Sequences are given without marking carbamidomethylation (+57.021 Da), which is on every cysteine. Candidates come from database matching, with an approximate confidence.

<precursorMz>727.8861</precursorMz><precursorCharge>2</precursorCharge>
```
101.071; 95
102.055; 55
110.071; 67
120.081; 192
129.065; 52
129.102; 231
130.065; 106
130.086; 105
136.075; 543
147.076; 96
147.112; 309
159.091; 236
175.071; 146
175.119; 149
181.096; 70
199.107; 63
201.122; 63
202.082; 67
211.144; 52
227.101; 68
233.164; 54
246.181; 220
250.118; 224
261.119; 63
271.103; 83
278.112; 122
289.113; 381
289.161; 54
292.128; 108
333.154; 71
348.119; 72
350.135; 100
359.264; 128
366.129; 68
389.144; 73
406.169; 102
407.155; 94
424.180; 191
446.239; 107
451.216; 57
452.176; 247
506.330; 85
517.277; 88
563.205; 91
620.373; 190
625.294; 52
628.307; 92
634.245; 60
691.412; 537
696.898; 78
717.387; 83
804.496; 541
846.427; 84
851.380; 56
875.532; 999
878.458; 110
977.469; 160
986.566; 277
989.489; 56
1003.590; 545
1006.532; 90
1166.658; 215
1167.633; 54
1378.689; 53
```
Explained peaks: 875.532 (y8), 1003.590 (y9), 136.075 (Imm-Y), 804.496 (y7), 691.412 (y6), 289.113 (b3), 147.112 (y1), 986.566 (y9-NH3), 452.176 (b4), 129.102 (y1-H2O), 250.118 (internal NY-CO), 246.181 (y2), 1166.658 (y10), 120.081 (Imm-F), 424.180 (a4), 620.373 (y5), 175.071 (b2), 359.264 (y3), 278.112 (internal NY), 292.128 (internal YQ), 446.239 (internal LANF), 130.086 (y1-NH3), 406.169 (internal NYQ), 147.076 (a2), 101.071 (Imm-Q), 563.205 (b5-NH3), 506.330 (y4), 271.103 (b3-H2O), 333.154 (internal ANF), 202.082 (internal SN), 261.119 (a3), 634.245 (b6-NH3)
Suggested sequence: SSNYQALANFIVK
How sure: 99%
Also possible: none close
Modified residues: none
Formula: C66H103N17O20
Calculated monoisotopic mass: 1453.7565 Da
Precursor mass error: +0.8 ppm
Matched intensity: 74%
Backbone bonds with an ion: 11 of 12
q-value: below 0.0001
From protein: DUF676 domain-containing protein (AXG93_1217s1260, A0A176VSU3)
Residues: 279-291
Observed mass: 1453.758 Da
Residues the ladder does not order: none

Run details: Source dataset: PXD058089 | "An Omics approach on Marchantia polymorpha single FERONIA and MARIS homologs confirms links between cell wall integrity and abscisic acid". The sample derives from Marchantia polymorpha. Thalli with rhizoids ground, urea/DTT extraction, chloroform-methanol precipitation, trypsin digest; pooled library SCX StageTip fractionation; EASY-nLC 1200 C18 nanoLC, Q Exactive Plus, data-dependent Top15 HCD. Digestion of the proteins employed trypsin. MS2 spectra: HCD, acquired on Q Exactive Plus.